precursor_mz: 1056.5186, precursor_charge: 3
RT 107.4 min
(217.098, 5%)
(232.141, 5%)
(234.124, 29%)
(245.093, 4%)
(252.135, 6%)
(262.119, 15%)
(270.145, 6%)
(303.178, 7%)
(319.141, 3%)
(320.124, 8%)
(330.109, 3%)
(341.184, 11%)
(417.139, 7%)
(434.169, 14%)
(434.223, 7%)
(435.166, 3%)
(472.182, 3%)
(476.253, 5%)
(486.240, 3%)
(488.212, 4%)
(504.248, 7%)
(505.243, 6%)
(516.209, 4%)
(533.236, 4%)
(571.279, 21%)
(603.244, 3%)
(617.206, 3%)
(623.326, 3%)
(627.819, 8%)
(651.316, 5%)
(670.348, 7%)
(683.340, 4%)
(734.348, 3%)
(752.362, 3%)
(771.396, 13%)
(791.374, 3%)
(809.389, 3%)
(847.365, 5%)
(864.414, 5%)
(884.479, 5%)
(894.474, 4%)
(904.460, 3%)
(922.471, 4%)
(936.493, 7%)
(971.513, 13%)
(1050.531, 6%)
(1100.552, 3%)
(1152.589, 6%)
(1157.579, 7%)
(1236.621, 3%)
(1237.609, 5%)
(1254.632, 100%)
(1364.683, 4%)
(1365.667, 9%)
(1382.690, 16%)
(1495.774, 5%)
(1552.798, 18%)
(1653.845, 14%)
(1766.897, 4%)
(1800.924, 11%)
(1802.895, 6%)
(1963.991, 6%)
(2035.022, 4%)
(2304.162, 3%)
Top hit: NFGDVSMLPTAAYFTGLQPGESITVHMAGR
Estimated confidence: confident
Modified residues: none
Calculated mass: 3166.5216 Da
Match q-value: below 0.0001
Protein's organism: Toxoplasma gondii
Neutral mass: 3166.534 Da
Order not fixed by the main ion series: N1-F2, S6-L8, P9-A11, G29-R30
Fragment annotation:
(217.098, 5%) [?]
(232.141, 5%) [y2]
(234.124, 29%) [a2]
(245.093, 4%) [b2-NH3]
(252.135, 6%) [internal PTA-H2O]
(262.119, 15%) [b2]
(270.145, 6%) [internal PTA]
(303.178, 7%) [y3]
(319.141, 3%) [b3]
(320.124, 8%) [internal FGD]
(330.109, 3%) [?]
(341.184, 11%) [internal PTAA]
(417.139, 7%) [b4-NH3]
(434.169, 14%) [b4]
(434.223, 7%) [y4]
(435.166, 3%) [?]
(472.182, 3%) [?]
(476.253, 5%) [?]
(486.240, 3%) [?]
(488.212, 4%) [?]
(504.248, 7%) [internal PTAAY]
(505.243, 6%) [a5]
(516.209, 4%) [b5-NH3]
(533.236, 4%) [b5]
(571.279, 21%) [y5]
(603.244, 3%) [b6-NH3]
(617.206, 3%) [?]
(623.326, 3%) [?]
(627.819, 8%) [y12(2+)]
(651.316, 5%) [internal PTAAYF]
(670.348, 7%) [y6]
(683.340, 4%) [y13-NH3(2+)]
(734.348, 3%) [?]
(752.362, 3%) [?]
(771.396, 13%) [y7]
(791.374, 3%) [?]
(809.389, 3%) [?]
(847.365, 5%) [b8-NH3]
(864.414, 5%) [?]
(884.479, 5%) [y8]
(894.474, 4%) [?]
(904.460, 3%) [?]
(922.471, 4%) [?]
(936.493, 7%) [?]
(971.513, 13%) [y9]
(1050.531, 6%) [?]
(1100.552, 3%) [y10]
(1152.589, 6%) [y22(2+)]
(1157.579, 7%) [y11]
(1236.621, 3%) [y12-H2O]
(1237.609, 5%) [y12-NH3]
(1254.632, 100%) [y12]
(1364.683, 4%) [y13-H2O]
(1365.667, 9%) [y13-NH3]
(1382.690, 16%) [y13]
(1495.774, 5%) [y14]
(1552.798, 18%) [y15]
(1653.845, 14%) [y16]
(1766.897, 4%) [?]
(1800.924, 11%) [y17]
(1802.895, 6%) [?]
(1963.991, 6%) [y18]
(2035.022, 4%) [y19]
(2304.162, 3%) [y22]

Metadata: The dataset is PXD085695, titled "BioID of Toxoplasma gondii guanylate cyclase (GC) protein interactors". The sample was taken from Toxoplasma gondii RH. Sample conditions: strain: RH; material: tachyzoites (purified from human foreskin fibroblasts); treatment: biotin 160 µM; time: 18 h; medium: D10 medium on human foreskin fibroblasts; extract: streptavidin pull-down of biotinylated proteins, on-bead trypsin digest. Digestion of the proteins employed trypsin. The instrument was Q Exactive.